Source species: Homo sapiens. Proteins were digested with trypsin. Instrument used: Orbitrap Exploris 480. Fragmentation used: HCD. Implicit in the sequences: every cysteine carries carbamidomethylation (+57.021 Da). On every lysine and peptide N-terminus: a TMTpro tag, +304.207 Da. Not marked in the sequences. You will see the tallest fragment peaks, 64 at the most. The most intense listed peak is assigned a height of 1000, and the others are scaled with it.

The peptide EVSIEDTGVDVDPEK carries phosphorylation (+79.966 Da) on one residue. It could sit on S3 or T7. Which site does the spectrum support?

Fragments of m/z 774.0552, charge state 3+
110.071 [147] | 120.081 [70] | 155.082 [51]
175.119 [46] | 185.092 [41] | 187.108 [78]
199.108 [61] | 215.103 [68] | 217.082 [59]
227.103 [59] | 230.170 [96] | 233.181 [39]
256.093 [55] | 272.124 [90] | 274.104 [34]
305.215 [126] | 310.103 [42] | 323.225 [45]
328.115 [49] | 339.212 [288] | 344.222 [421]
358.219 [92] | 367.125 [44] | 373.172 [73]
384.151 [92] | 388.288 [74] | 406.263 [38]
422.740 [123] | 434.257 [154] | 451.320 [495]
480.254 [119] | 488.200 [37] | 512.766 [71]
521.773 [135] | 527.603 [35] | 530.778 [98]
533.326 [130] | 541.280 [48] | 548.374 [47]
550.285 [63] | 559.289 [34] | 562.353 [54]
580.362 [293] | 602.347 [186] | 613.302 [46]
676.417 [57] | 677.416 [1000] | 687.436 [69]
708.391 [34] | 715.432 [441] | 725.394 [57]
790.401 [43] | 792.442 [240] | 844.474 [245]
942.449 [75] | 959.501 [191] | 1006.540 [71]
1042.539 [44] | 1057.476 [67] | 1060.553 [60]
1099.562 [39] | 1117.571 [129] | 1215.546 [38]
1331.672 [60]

Modification at S3 explains b5 at 942.449 and b6 at 1057.476; modification at T7 does not. Site: S3. Peptide: EVS(+79.97)IEDTGVDVDPEK.

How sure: 0.99
Ions assigned: y1 = 451.320, y2 = 580.362, y3 = 677.416, y3^2+ = 339.212, y4 = 792.442, y6 = 1006.540, b1 = 434.257, b2 = 533.326, b5 = 942.449, b6 = 1057.476, b8 = 1215.546, y2-H2O = 562.353, b3-H3PO4 = 602.347, b4-H3PO4 = 715.432, b5-H3PO4 = 844.474, b6-H3PO4 = 959.501, b7-H3PO4 = 1060.553, b8-H3PO4 = 1117.571, b10-H3PO4 = 1331.672, a1 = 406.263, int VD-CO = 187.108, int PE-CO = 199.108, int VD = 215.103, int DT = 217.082, int PE = 227.103, int DTG-H2O = 256.093, int GVD = 272.124, int DTG = 274.104, int DTGV = 373.172, tag ion = 305.215